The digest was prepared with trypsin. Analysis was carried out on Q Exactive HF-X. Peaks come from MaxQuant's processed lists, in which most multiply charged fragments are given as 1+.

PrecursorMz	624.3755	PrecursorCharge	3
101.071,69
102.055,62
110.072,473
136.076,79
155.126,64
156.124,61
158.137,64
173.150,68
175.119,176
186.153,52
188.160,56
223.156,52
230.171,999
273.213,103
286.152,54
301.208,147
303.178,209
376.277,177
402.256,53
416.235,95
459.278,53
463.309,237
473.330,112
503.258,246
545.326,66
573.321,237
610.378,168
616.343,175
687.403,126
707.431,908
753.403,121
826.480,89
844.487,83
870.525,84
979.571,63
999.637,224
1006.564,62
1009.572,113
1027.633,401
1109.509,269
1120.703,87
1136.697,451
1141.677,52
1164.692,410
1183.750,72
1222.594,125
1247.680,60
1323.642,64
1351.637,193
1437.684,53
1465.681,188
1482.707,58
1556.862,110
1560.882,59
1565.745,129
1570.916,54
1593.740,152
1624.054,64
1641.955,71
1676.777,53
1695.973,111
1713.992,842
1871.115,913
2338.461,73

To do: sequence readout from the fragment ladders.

For the precursor at m/z 624.3755 in charge state 3+, the neutral mass is 1870.105 Da.

y series, reading in from the C-terminus, initial value water plus a proton (19.018):
y1 376.277: +357.259 = K(+229.16)
y2 463.309: +87.032 = S
y3 610.378: +147.069 = F
y4 707.431: +97.053 = P
y5 844.487: +137.056 = H
y? 1570.916: +726.429 = an unread stretch
Spacing between the final y ion and MH+: 300.20 = A with the terminal +229.16

b ions, from the N-terminus, starting at a proton (1.007):
b1 301.208: +300.201 = A with the terminal +229.16
b2 402.256: +101.048 = T
b3 459.278: +57.022 = G
b4 573.321: +114.043 = N
b6 1027.633: +454.312 = a gap that may be K(+229.16) + P (this step gives no order)
b7 1164.692: +137.059 = H

These singly charged ions give only part of the sequence: [TMT6plex]-ATGN[454.312 Da]HPFSK[TMT6plex].

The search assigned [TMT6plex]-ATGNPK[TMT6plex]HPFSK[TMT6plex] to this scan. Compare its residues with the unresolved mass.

Gap 454.312 -> PK[TMT6plex] (454.311)
Its calculated mass is 1870.103 Da, and the precursor gives 1870.105.

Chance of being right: 99%
Annotated peaks: 110.072 imm. H, 223.156 y2-H2O 2+, 230.171 cleaved tag, 273.213 a1, 301.208 b1, 376.277 y1, 402.256 b2, 459.278 b3, 463.309 y2, 545.326 a4, 573.321 b4, 610.378 y3, 707.431 y4, 826.480 y5-H2O, 844.487 y5, 999.637 a6, 1027.633 b6, 1136.697 a7, 1164.692 b7, 1570.916 y10, 1871.115 precursor